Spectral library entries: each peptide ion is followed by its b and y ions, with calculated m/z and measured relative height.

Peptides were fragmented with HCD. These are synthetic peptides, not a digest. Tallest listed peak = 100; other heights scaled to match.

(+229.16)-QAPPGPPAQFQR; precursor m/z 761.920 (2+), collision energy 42
175.119 13 y_1
303.178 3 y_2
358.229 100 b_1
373.701 2 y_6^2
422.227 10 y_7^2
429.266 44 b_2
450.246 3 y_3
499.264 3 y_9^2
526.319 5 b_3
547.791 5 y_10^2
578.305 2 y_4
649.342 2 y_5
680.393 18 b_5
746.394 7 y_6
843.447 8 y_7
900.469 10 y_8
945.536 1 b_8
997.521 15 y_9
1094.574 23 y_10
1165.611 7 y_11

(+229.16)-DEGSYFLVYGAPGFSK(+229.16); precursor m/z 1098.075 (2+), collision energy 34
345.197 16 b_1
376.276 16 y_1
463.308 18 y_2
474.240 14 b_2
531.261 7 b_3
610.376 6 y_3
618.293 18 b_4
667.398 4 y_4
764.450 100 y_5
781.357 24 b_5
835.488 13 y_6
892.509 34 y_7
928.425 39 b_6
1041.509 44 b_7
1055.572 39 y_8
1140.578 36 b_8
1154.641 14 y_9
1267.725 7 y_10
1303.641 11 b_9
1360.662 12 b_10
1414.793 5 y_11
1431.699 14 b_11

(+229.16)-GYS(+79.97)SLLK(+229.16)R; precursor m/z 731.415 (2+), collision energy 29
175.119 100 y_1
287.192 27 b_1
423.292 16 y_5^2
450.255 31 b_2
506.791 9 y_6^2
532.377 31 y_2
644.359 22 b_7^2
645.461 19 y_3
758.545 13 y_4
817.369 10 b_5
845.577 61 y_5
930.453 7 b_6
1287.711 17 b_7

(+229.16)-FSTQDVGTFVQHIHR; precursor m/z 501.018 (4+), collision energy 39
175.119 94 y_1
188.112 6 y_4^3
281.664 16 y_4^2
312.178 91 y_2
345.693 9 y_5^2
377.239 84 b_1
395.228 29 y_6^2
425.262 64 y_3
464.271 95 b_2
468.762 36 y_7^2
519.286 20 y_8^2
547.796 65 y_9^2
562.321 100 y_4
565.318 77 b_3
597.331 11 y_10^2
654.844 3 y_11^2
690.379 81 y_5
693.377 13 b_4
789.448 47 y_6
808.404 88 b_5
936.516 22 y_7
1037.564 3 y_8
1094.585 9 y_9

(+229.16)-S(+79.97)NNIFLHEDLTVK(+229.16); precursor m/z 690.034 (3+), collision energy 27
376.276 75 y_1
397.169 8 b_1
475.344 59 y_2
535.806 75 y_7^2
568.279 64 b_7^2
576.392 100 y_3
592.348 15 y_8^2
625.254 9 b_3
632.800 75 b_8^2
665.882 19 y_9^2
689.476 44 y_4
738.339 30 b_4
746.855 56 b_10^2
797.379 9 b_11^2
804.503 54 y_5
836.467 5 y_12^2
846.913 4 b_12^2
885.407 25 b_5
933.545 44 y_6
998.491 38 b_6
1070.604 8 y_7